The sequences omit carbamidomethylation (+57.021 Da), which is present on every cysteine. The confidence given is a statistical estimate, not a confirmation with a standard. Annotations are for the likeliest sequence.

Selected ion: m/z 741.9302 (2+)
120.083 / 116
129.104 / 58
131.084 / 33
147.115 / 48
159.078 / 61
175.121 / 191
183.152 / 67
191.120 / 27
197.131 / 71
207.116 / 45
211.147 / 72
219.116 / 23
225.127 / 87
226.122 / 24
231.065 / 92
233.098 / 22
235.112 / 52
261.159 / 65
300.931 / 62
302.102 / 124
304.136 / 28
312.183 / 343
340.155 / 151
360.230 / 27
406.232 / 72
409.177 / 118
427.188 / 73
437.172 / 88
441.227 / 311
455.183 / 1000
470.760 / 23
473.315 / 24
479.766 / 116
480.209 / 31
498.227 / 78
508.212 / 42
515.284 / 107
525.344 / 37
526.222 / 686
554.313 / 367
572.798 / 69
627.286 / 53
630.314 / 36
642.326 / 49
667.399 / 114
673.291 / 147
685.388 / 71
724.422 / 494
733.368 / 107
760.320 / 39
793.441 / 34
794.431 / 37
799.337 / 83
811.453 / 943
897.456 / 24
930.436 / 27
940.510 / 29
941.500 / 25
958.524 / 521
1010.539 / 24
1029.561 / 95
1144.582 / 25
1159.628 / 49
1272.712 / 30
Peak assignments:
147.115  y1
261.159  y2
360.230  y3
473.315  y4
1159.628  y10
1272.712  y11
685.388  y12 2+
211.147  b2
897.456  b8
1010.539  b9
129.104  y1-H2O
183.152  a2
Proposed peptide: LPLSDQWGILVNK
Match probability: 90%
Could also be: none found
Mods: none
Theoretical neutral mass: 1481.8242 Da
Precursor mass error: +14.6 ppm
Backbone bonds with an ion: 8 of 12

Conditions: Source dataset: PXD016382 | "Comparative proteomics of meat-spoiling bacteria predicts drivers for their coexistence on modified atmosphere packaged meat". Conditions of this sample: material: bacterial cells; medium: meat simulation medium; time: exponential growth phase. Digestion of the proteins employed trypsin. How were the spectra acquired? On Q Exactive HF-X, using HCD.